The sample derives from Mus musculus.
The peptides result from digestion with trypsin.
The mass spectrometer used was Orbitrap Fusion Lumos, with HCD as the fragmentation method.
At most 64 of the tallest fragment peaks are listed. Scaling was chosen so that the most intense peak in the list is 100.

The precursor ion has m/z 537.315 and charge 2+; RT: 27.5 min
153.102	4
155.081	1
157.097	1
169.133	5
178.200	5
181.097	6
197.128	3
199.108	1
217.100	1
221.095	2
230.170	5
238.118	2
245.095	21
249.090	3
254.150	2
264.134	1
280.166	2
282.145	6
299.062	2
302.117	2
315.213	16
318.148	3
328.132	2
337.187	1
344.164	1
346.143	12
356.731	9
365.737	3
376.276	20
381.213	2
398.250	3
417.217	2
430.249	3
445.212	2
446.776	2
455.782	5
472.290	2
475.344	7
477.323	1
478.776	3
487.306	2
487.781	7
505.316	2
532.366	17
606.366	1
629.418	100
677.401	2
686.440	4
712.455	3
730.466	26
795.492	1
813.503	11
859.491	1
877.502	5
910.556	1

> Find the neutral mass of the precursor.
Result 1072.615 Da; calc: (m/z − 1.00728) × 2.

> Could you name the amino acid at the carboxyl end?
K (lysine).

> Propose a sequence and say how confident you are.
VPM(+15.99)TPGVK(+229.16)
Confidence: 99%

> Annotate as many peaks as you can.
m/z 376.276: y1
m/z 475.344: y2
m/z 532.366: y3
m/z 629.418: y4
m/z 315.213: y4++
m/z 730.466: y5
m/z 365.737: y5++
m/z 877.502: y6
m/z 487.781: y7++
m/z 197.128: b2
m/z 344.164: b3
m/z 445.212: b4
m/z 712.455: y5-H2O
m/z 356.731: y5-H2O++
m/z 813.503: y6-CH4SO
m/z 859.491: y6-H2O
m/z 430.249: y6-H2O++
m/z 910.556: y7-CH4SO
m/z 455.782: y7-CH4SO++
m/z 478.776: y7-H2O++
m/z 280.166: b3-CH4SO
m/z 381.213: b4-CH4SO
m/z 169.133: a2
m/z 417.217: a4
m/z 505.316: prec-CH4SO++
m/z 155.081: PG internal
m/z 157.097: GV internal
m/z 181.097: TP-H2O internal
m/z 199.108: TP internal
m/z 217.100: PM(+15.99)-CO internal
m/z 221.095: M(+15.99)T-CO internal
m/z 245.095: PM(+15.99) internal
m/z 249.090: M(+15.99)T internal
m/z 254.150: PGV internal
m/z 328.132: PM(+15.99)T-H2O internal
m/z 346.143: PM(+15.99)T internal
m/z 230.170: whole tag

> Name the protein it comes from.
Sarcoplasmic/endoplasmic reticulum calcium ATPase 2 (Atp2a2, O55143), residues 534 to 541.

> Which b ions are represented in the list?
b2, b3 and b4.

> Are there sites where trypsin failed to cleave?
No, none.